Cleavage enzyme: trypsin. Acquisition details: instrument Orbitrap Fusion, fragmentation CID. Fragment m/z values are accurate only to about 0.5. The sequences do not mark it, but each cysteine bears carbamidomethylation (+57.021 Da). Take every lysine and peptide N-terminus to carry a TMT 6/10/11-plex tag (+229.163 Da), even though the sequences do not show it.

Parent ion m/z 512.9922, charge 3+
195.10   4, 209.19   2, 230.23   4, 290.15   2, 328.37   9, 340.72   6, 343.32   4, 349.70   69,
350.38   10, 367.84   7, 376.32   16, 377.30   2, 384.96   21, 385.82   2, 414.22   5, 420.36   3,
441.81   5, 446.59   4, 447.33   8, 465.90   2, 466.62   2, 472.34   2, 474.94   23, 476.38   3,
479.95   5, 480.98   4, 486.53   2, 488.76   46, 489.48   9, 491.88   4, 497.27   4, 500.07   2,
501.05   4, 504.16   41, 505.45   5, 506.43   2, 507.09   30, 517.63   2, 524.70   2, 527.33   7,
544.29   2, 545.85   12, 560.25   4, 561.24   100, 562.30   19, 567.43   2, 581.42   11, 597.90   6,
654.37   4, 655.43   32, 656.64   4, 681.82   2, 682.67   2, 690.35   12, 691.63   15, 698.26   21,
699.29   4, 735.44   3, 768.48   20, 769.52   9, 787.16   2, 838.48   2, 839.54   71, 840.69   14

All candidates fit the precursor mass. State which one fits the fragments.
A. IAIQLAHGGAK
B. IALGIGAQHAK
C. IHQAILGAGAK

Answer: A, IAIQLAHGGAK. b and y ions matched to peaks: 20 for A, 12 for B and 9 for C.

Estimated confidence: 0.99
Annotation: 561.24 y4, 839.54 b6, 349.70 y5^2+, 488.76 b7^2+, 504.16 y3, 655.43 b4, 507.09 parent-H2O^3+, 384.96 b5^2+, 698.26 y5, 768.48 b5, 376.32 y1, 840.69 b6 13C, 545.85 b9^2+, 581.42 b10^2+, 328.37 b4^2+, 447.33 y2, 527.33 b3, 597.90 y10^2+, 414.22 b2, 441.81 y7^2+, 699.29 y5 13C, 343.32 b1, 420.36 b6^2+, 377.30 y1 13C